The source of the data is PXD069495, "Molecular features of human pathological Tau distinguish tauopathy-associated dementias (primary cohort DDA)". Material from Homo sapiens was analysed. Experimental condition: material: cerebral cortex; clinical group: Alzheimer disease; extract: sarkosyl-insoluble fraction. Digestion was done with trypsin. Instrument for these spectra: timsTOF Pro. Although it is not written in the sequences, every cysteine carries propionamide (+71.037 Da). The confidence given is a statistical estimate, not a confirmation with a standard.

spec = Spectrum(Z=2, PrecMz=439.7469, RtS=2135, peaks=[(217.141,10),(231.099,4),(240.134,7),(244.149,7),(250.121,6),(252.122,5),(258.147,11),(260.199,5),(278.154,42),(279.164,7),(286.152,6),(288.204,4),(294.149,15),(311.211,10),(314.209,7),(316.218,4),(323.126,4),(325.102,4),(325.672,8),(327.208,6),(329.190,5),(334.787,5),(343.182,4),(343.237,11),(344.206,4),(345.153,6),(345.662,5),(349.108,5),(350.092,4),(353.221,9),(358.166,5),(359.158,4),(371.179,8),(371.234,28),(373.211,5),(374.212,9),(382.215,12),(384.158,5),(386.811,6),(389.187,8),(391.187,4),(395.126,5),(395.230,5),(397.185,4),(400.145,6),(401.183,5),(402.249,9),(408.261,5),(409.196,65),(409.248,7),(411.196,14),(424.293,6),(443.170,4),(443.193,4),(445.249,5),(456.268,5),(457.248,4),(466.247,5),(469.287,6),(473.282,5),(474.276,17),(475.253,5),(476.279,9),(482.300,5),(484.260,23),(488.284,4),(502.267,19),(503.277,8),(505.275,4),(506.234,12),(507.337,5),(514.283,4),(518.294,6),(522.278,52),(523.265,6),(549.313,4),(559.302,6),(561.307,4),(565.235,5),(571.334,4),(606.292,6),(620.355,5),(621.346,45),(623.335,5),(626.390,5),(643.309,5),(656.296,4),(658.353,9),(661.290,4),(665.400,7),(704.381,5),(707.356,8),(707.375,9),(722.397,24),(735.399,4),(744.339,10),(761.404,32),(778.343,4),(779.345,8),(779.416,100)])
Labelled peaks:
| m/z | ion |
|---|---|
| 278.154 | y2 |
| 409.196 | y3 |
| 522.278 | y4 |
| 621.346 | y5 |
| 722.397 | y6 |
| 779.416 | y7 |
| 258.147 | b3 |
| 391.187 | y3-H2O |
| 704.381 | y6-H2O |
| 761.404 | y7-H2O |
| 240.134 | b3-H2O |
| 314.209 | TVI internal |
| 445.249 | TVIM internal |
Leading candidate: VGTVIMMK (99%)
Modified residues: none
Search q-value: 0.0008
Source protein: Visinin-like protein 1 (VSNL1, P62760)
Species: Homo sapiens
Measured neutral mass: 877.479 Da
Specificity: one end was not made by the enzyme
Residues the ladder does not order: M7-K8